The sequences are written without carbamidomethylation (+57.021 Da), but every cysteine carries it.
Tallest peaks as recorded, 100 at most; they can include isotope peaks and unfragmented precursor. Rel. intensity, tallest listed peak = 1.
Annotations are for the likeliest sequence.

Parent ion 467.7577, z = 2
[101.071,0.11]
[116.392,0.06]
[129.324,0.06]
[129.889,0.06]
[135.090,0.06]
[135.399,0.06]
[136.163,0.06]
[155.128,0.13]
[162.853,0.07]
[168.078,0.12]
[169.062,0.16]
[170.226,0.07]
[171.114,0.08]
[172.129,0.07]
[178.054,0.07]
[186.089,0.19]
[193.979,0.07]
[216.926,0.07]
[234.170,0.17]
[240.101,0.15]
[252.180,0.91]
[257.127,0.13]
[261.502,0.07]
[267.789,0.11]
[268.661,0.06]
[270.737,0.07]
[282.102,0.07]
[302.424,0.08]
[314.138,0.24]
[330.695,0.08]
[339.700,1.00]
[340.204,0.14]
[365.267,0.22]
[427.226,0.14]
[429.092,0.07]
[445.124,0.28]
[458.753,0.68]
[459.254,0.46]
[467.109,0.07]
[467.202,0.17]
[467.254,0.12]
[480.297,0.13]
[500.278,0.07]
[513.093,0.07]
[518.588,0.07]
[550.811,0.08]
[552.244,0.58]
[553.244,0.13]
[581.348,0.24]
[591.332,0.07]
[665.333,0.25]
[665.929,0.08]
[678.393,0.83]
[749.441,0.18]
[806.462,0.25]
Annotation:
ion	m/z
a1	101.071
y1	155.128
b2-18	168.078
b2-17	169.062
b2	186.089
y2-18	234.170
b3-17	240.101
y2	252.180
b3	257.127
PTD internal	314.138
y6-18^2	330.695
y6^2	339.700
y6^2+i	340.204
y3	365.267
PTDL internal	427.226
precursor-18^2	458.753
precursor-18^2+i	459.254
y4	480.297
b6-18	552.244
b6-18+i	553.244
y5	581.348
b7-18	665.333
y6	678.393
y7	749.441
y8	806.462
Plausible peptides: {"QGAPTDLPK[+8.0142]": "99%"}
PTMs: a heavy SILAC label on K9; Monoisotopic mass: 933.5011 Da; Error: -0.3 ppm; Cleavages seen: 8 of 8; Organism: Escherichia coli

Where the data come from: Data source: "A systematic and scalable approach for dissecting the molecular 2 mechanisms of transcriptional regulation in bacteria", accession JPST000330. Origin (species): Escherichia coli. Digest: trypsin. MS/MS on LTQ Orbitrap Elite, fragmentation by HCD.